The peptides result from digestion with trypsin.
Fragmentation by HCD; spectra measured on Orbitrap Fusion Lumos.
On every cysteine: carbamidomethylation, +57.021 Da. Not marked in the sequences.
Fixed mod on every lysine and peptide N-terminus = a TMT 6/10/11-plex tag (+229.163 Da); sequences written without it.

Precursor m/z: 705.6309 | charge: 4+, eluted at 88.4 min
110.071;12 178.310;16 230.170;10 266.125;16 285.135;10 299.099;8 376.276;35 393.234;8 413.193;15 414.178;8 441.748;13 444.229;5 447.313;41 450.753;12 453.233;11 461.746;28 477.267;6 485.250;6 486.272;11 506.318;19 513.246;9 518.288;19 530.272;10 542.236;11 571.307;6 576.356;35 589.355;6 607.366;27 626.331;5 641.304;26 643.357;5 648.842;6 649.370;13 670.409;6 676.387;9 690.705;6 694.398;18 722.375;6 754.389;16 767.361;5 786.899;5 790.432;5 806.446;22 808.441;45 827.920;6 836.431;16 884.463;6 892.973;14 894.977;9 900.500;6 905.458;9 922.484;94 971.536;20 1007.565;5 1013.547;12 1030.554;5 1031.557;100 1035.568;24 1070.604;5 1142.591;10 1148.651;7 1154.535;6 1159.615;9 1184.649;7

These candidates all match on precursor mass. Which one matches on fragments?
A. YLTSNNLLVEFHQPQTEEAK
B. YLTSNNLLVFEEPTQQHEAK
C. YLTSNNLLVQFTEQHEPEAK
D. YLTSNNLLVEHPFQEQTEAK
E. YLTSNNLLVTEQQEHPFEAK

A, sequence YLTSNNLLVEFHQPQTEEAK. How many b and y ions does each candidate match? 20 for A, 15 for B, 14 for C, 15 for D and 14 for E.

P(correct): 0.99
Marked peaks: {"H immonium": 110.071, "tag ion": 230.170, "internal HQ": 266.125, "internal FH": 285.135, "y1": 376.276, "b1": 393.234, "internal FHQ": 413.193, "internal EFH": 414.178, "y2": 447.313, "b2": 506.318, "internal VEFH": 513.246, "internal EFHQ": 542.236, "y8-H2O++": 571.307, "y3": 576.356, "b3-H2O": 589.355, "b3": 607.366, "y9++": 648.842, "b4-H2O": 676.387, "b4": 694.398, "y10++": 722.375, "y11++": 786.899, "b5-H2O": 790.432, "y5": 806.446, "b5": 808.441, "y12-NH3++": 827.920, "y12++": 836.431, "y13-NH3++": 884.463, "y13++": 892.973, "b13++": 894.977, "b6-NH3": 905.458, "b6": 922.484, "y7-H2O": 1013.547, "y7": 1031.557, "b7": 1035.568, "y8-NH3": 1142.591, "b8": 1148.651, "y8": 1159.615}